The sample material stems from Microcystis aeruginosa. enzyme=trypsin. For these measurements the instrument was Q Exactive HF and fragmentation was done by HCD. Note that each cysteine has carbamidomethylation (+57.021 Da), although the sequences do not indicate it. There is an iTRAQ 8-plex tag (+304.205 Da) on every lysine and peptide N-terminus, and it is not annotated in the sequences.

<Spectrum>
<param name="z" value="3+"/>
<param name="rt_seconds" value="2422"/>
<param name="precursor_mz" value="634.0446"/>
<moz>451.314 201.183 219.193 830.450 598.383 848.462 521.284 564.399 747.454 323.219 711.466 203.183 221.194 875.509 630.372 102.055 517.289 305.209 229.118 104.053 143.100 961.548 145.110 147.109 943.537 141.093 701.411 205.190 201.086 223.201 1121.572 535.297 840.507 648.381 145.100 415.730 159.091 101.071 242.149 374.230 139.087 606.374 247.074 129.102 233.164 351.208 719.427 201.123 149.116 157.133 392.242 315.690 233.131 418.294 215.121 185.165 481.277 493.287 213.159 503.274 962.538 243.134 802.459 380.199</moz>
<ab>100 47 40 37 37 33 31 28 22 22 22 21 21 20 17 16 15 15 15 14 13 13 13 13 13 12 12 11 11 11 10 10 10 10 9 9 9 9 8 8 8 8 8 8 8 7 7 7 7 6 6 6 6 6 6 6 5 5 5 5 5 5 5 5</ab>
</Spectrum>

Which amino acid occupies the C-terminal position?
K, that is, lysine.

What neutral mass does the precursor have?
By the relation M = (m/z − 1.00728) × 3, M is 1899.112 Da.

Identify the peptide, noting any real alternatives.
1. TELAEIVEFLK, 95%

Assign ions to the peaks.
102.055 = immonium E; 305.209 = intact tag; 451.314 = y1; 517.289 = b2-H2O; 535.297 = b2; 564.399 = y2; 630.372 = b3-H2O; 648.381 = b3; 701.411 = b4-H2O; 711.466 = y3; 719.427 = b4; 830.450 = b5-H2O; 840.507 = y4; 848.462 = b5; 943.537 = b6-H2O; 961.548 = b6

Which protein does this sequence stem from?
ATP-dependent zinc metalloprotease FtsH (ftsH, B0JL29), residues 179 to 189.

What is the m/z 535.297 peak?
It is b2 at m/z 535.297: the first 2 residues (TE), charge 1+.

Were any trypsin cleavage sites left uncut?
None.

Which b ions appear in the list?
b2, b3, b4, b5 and b6.